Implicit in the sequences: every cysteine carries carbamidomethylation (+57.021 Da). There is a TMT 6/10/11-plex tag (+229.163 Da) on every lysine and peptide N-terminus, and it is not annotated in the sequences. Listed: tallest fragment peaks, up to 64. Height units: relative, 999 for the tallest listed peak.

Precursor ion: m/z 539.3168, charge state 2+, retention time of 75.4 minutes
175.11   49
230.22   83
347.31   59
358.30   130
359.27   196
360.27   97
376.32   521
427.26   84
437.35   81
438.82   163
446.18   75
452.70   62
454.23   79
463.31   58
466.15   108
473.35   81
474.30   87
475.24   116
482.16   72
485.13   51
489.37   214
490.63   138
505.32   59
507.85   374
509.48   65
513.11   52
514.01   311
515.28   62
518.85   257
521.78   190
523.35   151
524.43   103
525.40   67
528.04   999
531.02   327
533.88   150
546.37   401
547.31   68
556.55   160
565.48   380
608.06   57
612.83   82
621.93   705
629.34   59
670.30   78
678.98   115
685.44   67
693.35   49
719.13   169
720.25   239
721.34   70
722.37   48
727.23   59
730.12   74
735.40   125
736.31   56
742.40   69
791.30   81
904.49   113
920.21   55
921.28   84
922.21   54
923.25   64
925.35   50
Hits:
1) LFNDAIR 0.90
Mods: only the fixed ones; Chemical formula: C46[13C]4H81N12[15N]O13; Theoretical neutral mass: 1076.6181 Da; Precursor error: +0.8 ppm; Matched intensity: 5%; Bond coverage: 4 of 6
Assignments: 359.27 y3; 735.40 y6; 474.30 y4; 736.31 y6 isotope; 175.11 y1

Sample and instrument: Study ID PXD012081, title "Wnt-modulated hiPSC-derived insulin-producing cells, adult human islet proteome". Organism(s): Homo sapiens. Sample details: run type: fraction series; material: hiPSC-derived pancreatic endocrine cells and adult pancreatic islets (mixed in TMT pool); extract: basic pH reversed-phase peptide fraction. Peptides were generated by digestion with trypsin. The peptide ions were fragmented by CID; the mass spectrometer was Orbitrap Fusion. Fragments were measured at unit resolution, so match them within 0.5 m/z.